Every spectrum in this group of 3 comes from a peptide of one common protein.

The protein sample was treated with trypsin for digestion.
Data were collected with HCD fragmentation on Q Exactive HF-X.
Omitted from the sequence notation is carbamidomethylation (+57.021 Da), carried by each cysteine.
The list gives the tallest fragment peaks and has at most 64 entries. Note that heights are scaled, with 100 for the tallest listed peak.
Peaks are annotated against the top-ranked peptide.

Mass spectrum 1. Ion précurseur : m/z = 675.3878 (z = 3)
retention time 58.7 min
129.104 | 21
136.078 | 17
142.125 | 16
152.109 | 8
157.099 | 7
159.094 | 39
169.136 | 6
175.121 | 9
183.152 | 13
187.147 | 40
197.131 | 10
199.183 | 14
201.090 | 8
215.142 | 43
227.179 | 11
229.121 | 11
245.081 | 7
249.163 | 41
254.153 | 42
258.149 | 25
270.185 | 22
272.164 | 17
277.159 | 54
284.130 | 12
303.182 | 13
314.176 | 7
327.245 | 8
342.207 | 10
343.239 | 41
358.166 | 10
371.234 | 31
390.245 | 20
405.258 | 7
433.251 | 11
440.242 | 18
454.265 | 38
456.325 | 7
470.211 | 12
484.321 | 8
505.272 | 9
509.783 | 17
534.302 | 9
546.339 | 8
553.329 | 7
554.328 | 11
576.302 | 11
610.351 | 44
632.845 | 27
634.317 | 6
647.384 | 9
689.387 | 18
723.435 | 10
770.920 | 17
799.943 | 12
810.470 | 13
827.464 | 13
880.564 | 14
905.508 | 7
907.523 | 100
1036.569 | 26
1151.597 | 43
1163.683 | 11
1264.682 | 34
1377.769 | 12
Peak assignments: 175.12: y(1); 303.18: y(2); 440.24: y(3); 553.33: y(4); 610.35: y(5); 723.44: y(6); 810.47: y(7); 907.52: y(8); 454.27: y(8)(2+); 1036.57: y(9); 1151.60: y(10); 576.30: y(10)(2+); 1264.68: y(11); 632.85: y(11)(2+); 1377.77: y(12); 689.39: y(12)(2+); 770.92: y(13)(2+); 827.46: y(14)(2+); 905.51: y(16)(2+); 215.14: b(2); 272.16: b(3); 371.23: b(4); 484.32: b(5); 647.38: b(6); 509.78: y(9)-H2O(2+); 197.13: b(2)-H2O; 254.15: b(3)-H2O; 187.15: a(2); 343.24: a(4); 456.33: a(5); 129.10: internal GV-CO; 157.10: internal GV; 199.18: internal IL-CO; 227.18: internal IL; 229.12: internal LD; 245.08: internal DE; 249.16: internal LY-CO; 258.15: internal TGV; 270.19: internal GVL; 277.16: internal LY; 342.21: internal ILD; 358.17: internal LDE; 390.25: internal LYI; 433.25: internal GVLY; 505.27: internal YILD; 136.08: imm(Y)
Interpretation: LTGVLYILDEPSIGLHQR
Assignment confidence: confident, 99%

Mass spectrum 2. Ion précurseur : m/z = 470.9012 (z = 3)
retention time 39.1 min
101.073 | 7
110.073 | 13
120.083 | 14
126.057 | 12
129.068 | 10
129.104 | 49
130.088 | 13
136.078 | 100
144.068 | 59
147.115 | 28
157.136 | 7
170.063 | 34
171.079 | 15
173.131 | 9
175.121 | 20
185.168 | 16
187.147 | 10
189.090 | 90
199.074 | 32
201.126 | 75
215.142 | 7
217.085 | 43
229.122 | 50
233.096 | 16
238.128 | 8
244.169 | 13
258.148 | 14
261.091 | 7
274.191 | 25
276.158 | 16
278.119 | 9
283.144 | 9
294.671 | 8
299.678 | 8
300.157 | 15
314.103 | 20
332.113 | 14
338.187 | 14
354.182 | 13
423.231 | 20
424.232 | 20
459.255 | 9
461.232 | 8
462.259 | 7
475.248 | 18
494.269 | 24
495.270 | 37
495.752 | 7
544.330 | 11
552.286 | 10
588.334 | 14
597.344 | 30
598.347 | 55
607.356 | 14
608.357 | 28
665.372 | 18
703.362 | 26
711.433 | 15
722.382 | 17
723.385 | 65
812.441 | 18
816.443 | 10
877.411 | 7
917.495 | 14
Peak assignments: 175.12: y(1); 338.19: y(2); 475.25: y(3); 238.13: y(3)(2+); 588.33: y(4); 294.67: y(4)(2+); 703.36: y(5); 816.44: y(6); 917.50: y(7); 459.26: y(7)(2+); 278.12: b(2); 261.09: b(2)-NH3; 110.07: imm(H); 136.08: imm(Y)
Interpretation: YNSETLDIHYR
Assignment confidence: confident, 99%
Apparently also in the isolation window: DTDLAFEK (2+), giving 147.12: y(1); 217.09: b(2); 276.16: y(2); 332.11: b(3); 423.23: y(3); 494.27: y(4); 607.36: y(5); 722.38: y(6)

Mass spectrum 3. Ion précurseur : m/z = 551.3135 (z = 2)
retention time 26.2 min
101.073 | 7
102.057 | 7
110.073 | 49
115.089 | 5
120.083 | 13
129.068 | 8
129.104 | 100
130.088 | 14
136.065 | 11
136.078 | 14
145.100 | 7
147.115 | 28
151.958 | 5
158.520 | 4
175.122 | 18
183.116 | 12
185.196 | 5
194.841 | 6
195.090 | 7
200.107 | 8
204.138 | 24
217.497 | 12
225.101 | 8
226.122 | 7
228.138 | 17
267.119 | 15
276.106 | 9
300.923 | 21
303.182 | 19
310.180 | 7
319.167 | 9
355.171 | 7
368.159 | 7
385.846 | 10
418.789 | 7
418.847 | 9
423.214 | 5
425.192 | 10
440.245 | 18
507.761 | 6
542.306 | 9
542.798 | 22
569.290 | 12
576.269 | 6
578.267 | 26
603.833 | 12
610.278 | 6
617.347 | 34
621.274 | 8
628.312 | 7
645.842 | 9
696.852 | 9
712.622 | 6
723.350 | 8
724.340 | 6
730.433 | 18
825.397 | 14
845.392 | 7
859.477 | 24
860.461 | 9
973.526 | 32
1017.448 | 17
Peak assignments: 175.12: y(1); 303.18: y(3); 617.35: y(6); 730.43: y(7); 859.48: y(8); 973.53: y(9); 226.12: b(2)-NH3; 355.17: b(3)-NH3; 542.31: precursor-H2O(2+); 542.80: precursor-NH3(2+); 101.07: imm(Q); 102.06: imm(E)
Interpretation: KNEISVQGAR
Assignment confidence: confident, 99%

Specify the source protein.
UvrABC system protein A (uvrA, A0A2X0SCH9, Brochothrix thermosphacta).

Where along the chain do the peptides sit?
KNEISVQGAR (4-13), LTGVLYILDEPSIGLHQR (506-523), YNSETLDIHYR (770-780).

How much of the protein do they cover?
Together they cover 39 out of 956 residues (4%).